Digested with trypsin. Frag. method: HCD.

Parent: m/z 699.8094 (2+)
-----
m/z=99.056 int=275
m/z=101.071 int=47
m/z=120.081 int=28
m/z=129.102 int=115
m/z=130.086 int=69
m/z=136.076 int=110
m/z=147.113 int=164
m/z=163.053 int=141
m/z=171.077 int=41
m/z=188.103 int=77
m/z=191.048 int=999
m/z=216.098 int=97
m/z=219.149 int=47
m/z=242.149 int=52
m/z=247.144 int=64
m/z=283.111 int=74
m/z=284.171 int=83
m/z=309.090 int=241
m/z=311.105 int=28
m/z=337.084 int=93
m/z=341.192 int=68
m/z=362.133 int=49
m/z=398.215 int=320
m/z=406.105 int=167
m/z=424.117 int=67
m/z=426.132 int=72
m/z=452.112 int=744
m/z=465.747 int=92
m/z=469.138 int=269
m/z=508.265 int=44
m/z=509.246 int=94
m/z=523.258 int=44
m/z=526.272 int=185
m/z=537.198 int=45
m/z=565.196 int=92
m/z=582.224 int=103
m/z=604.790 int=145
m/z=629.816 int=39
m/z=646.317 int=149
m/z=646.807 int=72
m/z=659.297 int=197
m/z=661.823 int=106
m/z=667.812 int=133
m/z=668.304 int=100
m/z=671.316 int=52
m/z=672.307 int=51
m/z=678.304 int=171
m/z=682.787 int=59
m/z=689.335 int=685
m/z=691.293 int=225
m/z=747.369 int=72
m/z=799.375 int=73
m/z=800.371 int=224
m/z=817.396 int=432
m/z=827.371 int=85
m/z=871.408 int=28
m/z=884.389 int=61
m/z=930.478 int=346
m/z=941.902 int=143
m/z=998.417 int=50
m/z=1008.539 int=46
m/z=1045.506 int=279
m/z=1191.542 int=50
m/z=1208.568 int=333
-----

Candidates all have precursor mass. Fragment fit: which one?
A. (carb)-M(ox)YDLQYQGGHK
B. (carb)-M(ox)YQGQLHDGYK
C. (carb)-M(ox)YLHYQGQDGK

(carb)-M(ox)YDLQYQGGHK, listed as A.

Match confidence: almost certain, 99%
Matched peaks: b1 191.048; y6 689.335; y7 817.396; y8 930.478; y10 1208.568; y4 398.215; y9 1045.506; b3 469.138; p-NH3²⁺ 691.293; y7-NH3 800.371; y5 526.272; y1 147.113; y10²⁺ 604.790; a1 163.053; p-CH4SO²⁺ 667.812; y1-H2O 129.102; Imm-Y 136.076; b4 582.224; y5-NH3 509.246; y8²⁺ 465.747; y2 284.171; y1-NH3 130.086; y3 341.192; int(LQ) 242.149; y6-NH3 672.307; y10-NH3 1191.542; Imm-Q 101.071; y9²⁺ 523.258